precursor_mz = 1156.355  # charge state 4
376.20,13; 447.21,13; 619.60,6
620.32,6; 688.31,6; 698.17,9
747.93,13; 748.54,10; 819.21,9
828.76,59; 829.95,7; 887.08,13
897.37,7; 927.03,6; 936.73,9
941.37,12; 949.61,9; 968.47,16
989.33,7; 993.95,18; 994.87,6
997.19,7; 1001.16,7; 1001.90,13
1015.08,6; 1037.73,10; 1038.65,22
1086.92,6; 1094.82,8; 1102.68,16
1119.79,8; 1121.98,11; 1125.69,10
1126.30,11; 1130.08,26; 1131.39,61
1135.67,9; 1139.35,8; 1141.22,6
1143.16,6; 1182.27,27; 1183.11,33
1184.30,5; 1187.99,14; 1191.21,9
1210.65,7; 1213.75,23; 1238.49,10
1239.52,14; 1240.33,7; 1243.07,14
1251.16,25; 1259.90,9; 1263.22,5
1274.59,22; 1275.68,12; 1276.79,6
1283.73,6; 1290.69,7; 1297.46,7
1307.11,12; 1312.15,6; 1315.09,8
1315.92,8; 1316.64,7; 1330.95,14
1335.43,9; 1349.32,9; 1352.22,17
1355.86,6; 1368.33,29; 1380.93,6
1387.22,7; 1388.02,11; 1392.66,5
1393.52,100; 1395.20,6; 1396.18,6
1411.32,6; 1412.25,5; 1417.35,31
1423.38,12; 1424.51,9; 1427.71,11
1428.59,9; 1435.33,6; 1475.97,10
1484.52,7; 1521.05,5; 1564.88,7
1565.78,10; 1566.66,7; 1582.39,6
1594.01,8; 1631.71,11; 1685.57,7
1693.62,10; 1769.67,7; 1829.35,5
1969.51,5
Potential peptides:
* (+229.16)-QNLLQAAGNVGQASGELLQQIGESDTDPHFQDVLMQLAK(+229.16) | almost certain, 99%
Bond coverage: 17 of 38
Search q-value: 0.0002
Neutral mass: 4621.391 Da
Residues the ladder does not order: Q1-L4, Q5-A6, G8-V10, G11-A13, G15-L18, G22-S24, T26-F30, Q31-L34, Q36-L37
Annotated peaks:
  828.76 y12++ or y20-H2O+++
  1182.27 b21++
  1251.16 y20++
  1274.59 y9
  993.95 y15++
  968.47 b7
  376.20 y1
  747.93 b13++
  447.21 y2
  1275.68 y9 isotope
  1125.69 b20++
  1037.73 y16++ or y26-H2O+++
  1238.49 b10
  698.17 b4
  819.21 y5
  936.73 y14++
  1315.09 y21++
  897.37 b6
  688.31 y4
  1521.05 y25++

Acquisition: Organism(s): Mus musculus. Proteins were cut into peptides with trypsin. Fragmentation type: CID. MS2 resolution: low (0.5 m/z tolerance).